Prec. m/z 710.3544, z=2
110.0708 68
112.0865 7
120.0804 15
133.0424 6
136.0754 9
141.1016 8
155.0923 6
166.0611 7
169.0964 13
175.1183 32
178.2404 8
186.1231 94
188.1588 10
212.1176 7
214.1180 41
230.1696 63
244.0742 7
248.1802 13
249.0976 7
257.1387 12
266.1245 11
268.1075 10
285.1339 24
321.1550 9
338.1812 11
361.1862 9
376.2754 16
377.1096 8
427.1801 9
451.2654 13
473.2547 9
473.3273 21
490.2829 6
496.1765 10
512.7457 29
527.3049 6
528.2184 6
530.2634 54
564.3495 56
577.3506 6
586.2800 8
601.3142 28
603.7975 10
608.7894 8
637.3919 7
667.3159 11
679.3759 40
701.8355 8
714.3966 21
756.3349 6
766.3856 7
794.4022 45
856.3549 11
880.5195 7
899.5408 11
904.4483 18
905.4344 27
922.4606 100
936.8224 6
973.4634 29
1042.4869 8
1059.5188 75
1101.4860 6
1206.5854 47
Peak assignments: 175.1183: y1 | 338.1812: y2 | 451.2654: y3 | 564.3495: y4 | 679.3759: y5 | 794.4022: y6 | 922.4606: y7 | 1059.5188: y8 | 530.2634: y8^2+ | 1206.5854: y9 | 603.7975: y9^2+ | 214.1180: b2 | 361.1862: b3 | 856.3549: b7 | 321.1550: y2-NH3 | 904.4483: y7-H2O | 905.4344: y7-NH3 | 1042.4869: y8-NH3 | 186.1231: a2 | 701.8355: prec-NH3^2+ | 257.1387: FH-CO internal | 266.1245: HQ internal | 285.1339: FH internal | 496.1765: HQDD internal | 528.2184: FHQD internal | 110.0708: immonium H | 112.0865: immonium R-NH3 | 120.0804: immonium F | 136.0754: immonium Y
Putative peptide: NVFHQDDIIYR, probability 0.99
Formula: C64H94N18O19
Error: -0.0 ppm
Share of listed intensity explained: 67%
Bonds covered: 9 of 10
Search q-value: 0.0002
Source protein: Cytochrome P450 family 4 subfamily A member 11 (CYP4A11, A0ABI7ZPL5)
Organism: Felis catus
Measured neutral mass: 1418.694 Da

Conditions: The sample comes from Felis catus. The digestion used trypsin. The mass spectrometer used for acquisition was Orbitrap Fusion Lumos.